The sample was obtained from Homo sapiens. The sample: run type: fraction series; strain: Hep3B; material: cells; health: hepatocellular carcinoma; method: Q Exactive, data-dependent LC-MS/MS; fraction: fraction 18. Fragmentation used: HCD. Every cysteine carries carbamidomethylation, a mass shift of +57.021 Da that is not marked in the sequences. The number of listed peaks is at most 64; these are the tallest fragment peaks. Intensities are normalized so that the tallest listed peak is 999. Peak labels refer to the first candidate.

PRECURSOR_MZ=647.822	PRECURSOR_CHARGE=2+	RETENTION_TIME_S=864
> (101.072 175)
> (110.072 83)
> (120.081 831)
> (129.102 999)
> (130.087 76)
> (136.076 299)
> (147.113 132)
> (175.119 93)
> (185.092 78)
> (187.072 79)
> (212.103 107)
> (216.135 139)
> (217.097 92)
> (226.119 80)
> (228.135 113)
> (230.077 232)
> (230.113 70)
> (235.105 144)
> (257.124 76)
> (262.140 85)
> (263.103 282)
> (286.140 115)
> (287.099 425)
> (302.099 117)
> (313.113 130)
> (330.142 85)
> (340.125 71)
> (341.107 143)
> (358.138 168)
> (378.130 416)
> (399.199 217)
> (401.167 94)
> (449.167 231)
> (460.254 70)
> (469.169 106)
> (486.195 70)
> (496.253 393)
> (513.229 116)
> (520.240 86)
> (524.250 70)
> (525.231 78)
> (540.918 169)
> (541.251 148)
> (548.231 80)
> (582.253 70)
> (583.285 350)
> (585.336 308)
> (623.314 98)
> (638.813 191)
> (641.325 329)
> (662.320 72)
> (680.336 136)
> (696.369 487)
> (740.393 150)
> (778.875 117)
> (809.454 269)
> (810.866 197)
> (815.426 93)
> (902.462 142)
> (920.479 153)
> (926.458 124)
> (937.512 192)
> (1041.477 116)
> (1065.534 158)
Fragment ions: Imm-Q at 101.072; Imm-H at 110.072; y1-H2O at 129.102; y1-NH3 at 130.087; y1 at 147.113; b2 at 230.077; internal-GAQ at 257.124; y2 at 262.140; b3 at 287.099; a4 at 330.142; b4-H2O at 340.125; b4-NH3 at 341.107; b4 at 358.138; y3 at 399.199; y8-H2O^2 at 460.254; b5-NH3 at 469.169; b5 at 486.195; y4 at 496.253; b6-NH3 at 582.253; y5 at 583.285; precursor-H2O^2 at 638.813; y6 at 696.369; y7 at 809.454; y8-NH3 at 920.479; y8 at 937.512
Candidates, best first:
1) DNGAQIISPHDK | 0.99
Mods: none | Elemental formula: C54H87N17O20 | Monoisotopic mass: 1293.6313 Da | Matched intensity: 46% | Cleavages seen: 10 of 11